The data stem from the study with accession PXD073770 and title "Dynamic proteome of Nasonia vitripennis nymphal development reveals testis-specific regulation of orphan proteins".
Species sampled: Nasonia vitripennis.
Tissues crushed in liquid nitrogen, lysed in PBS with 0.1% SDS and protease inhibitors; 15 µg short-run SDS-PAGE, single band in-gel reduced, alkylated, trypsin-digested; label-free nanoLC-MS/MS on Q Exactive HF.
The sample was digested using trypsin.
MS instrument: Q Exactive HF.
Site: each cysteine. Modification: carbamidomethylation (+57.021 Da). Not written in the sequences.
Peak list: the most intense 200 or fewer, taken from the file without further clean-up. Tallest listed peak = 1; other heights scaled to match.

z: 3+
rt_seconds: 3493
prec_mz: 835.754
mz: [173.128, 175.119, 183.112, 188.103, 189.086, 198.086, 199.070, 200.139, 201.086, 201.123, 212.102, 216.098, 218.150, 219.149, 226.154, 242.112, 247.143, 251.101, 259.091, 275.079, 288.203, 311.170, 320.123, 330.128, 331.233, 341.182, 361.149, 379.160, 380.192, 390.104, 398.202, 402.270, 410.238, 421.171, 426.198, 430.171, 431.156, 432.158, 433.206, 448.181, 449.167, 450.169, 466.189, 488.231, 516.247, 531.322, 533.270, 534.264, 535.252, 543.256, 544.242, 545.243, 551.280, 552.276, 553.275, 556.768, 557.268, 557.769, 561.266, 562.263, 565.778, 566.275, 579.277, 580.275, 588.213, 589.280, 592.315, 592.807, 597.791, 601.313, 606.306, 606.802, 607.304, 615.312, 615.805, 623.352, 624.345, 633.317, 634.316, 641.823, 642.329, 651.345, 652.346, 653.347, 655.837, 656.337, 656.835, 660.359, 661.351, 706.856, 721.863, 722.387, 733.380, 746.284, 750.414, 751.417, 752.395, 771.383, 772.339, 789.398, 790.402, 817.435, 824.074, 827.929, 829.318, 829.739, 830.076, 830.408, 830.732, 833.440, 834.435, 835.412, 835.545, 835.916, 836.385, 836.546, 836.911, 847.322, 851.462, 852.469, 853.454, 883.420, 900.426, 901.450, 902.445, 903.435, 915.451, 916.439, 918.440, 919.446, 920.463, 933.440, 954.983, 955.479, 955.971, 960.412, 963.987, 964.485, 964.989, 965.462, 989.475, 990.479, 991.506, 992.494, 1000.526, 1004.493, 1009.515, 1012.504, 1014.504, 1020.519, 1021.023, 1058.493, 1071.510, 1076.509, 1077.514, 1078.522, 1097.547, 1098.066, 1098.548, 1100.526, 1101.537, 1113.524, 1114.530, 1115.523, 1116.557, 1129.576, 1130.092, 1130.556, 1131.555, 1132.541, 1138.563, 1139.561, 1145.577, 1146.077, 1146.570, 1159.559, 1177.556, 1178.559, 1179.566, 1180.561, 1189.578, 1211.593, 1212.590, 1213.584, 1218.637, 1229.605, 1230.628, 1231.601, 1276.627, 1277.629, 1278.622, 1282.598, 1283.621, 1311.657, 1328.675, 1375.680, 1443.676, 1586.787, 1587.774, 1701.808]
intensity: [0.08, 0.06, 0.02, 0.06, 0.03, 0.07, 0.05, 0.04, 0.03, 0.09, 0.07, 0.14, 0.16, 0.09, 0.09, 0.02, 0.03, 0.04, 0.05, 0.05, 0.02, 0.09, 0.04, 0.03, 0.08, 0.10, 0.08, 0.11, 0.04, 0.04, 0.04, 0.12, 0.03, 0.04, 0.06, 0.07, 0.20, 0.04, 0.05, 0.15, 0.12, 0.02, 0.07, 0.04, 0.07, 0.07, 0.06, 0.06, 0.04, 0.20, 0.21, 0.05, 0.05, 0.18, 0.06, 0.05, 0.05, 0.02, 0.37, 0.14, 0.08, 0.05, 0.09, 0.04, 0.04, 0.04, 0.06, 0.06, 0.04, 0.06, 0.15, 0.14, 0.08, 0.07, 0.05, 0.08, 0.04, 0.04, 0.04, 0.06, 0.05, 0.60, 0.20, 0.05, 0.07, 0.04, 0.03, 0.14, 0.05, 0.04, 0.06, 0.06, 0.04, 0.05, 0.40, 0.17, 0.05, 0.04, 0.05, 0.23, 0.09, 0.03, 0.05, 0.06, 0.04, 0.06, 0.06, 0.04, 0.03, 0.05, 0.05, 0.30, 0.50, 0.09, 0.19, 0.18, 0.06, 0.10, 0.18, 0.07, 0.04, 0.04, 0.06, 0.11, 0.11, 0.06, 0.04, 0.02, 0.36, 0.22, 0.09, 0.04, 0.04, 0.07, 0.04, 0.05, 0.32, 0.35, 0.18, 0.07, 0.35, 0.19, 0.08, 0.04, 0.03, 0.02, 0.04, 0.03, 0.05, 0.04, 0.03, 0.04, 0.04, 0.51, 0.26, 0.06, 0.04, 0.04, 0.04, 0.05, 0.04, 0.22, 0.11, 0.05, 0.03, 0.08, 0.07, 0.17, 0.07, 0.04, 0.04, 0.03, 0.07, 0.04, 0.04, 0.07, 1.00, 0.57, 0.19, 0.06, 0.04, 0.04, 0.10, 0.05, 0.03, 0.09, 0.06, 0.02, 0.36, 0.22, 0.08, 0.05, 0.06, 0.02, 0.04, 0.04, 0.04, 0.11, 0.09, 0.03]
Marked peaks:
ion	m/z
y2 +AK	218.150
y3 +I	331.233
y4 +A	402.270
y6 +EE	660.359
y7 +E	789.398
y8 +E	918.440
y9 +A	989.475
y10 +S	1076.509
y11 +T	1177.556
y11 2+	589.280
y12 +V	1276.627
y13 +V	1375.680
y15 +PN	1586.787
y16 +D	1701.808
y17 2+ +K	915.451
y18 2+ +P	963.987
y19 2+ +I	1020.519
y21 2+ +YS	1145.577
b2 +QS	216.098
b3 +Y	379.160
b4 +S	466.189
b5 +I	579.277
b10	1130.556
b10 2+	565.778
b11 +V	1229.605
b11 2+	615.312
b12 +V	1328.675
y2-H2O	200.139
y2-NH3	201.123
y7-H2O	771.383
y8-H2O	900.426
y10-H2O	1058.493
y11-H2O	1159.559
y18-H2O 2+	954.983
y18-NH3 2+	955.479
b2-H2O	198.086
b2-NH3	199.070
b3-H2O	361.149
b4-H2O	448.181
b4-NH3	449.167
b5-H2O	561.266
b8-H2O	901.450
b10-NH3	1113.524
b10-H2O 2+	556.768
b11-H2O	1211.593
b11-NH3	1212.590
b11-H2O 2+	606.306
b12-NH3	1311.657
b12-H2O 2+	655.837
b13-NH3 2+	706.856
a2	188.103
a5	551.280
precursor-H2O 3+	829.739
int. TS	189.086
int. AE	201.086
int. PN	212.102
int. PK	226.154
int. SY	251.101
int. EE	259.091
int. PNV	311.170
int. AEE	330.128
int. PKD	341.182
int. PNVV	410.238
int. DPNV	426.198
int. PKDPN	552.276
int. PKDPNV	651.345
b4-NH3 isotope	450.169
int. PKDPN isotope	553.275
b10-H2O 2+ isotope	557.268
b10-H2O 2+ 2nd isotope	557.769
b10 2+ isotope	566.275
int. PKDPNV isotope	652.346
int. PKDPNV 2nd isotope	653.347
b12-H2O 2+ isotope	656.337
b12-H2O 2+ 2nd isotope	656.835
y7 isotope	790.402
precursor-H2O 3+ isotope	830.076
precursor-H2O 3+ 2nd isotope	830.408
y8 isotope	919.446
y18 2+ isotope	964.485
y18 2+ 2nd isotope	964.989
y9 isotope	990.479
y19 2+ isotope	1021.023
y10 isotope	1077.514
y10 2nd isotope	1078.522
b10-NH3 isotope	1114.530
b10-NH3 2nd isotope	1115.523
b10 isotope	1131.555
y21 2+ isotope	1146.077
y21 2+ 2nd isotope	1146.570
y11 isotope	1178.559
y11 2nd isotope	1179.566
y11 3rd isotope	1180.561
b11-NH3 isotope	1213.584
y12 isotope	1277.629
y12 2nd isotope	1278.622
Best match: QSYSIPKDPNVVTSAEEEEAIAK 99%
Molecular formula: C108H173N27O41
Explained intensity: 62%
Bond coverage: 18 of 22
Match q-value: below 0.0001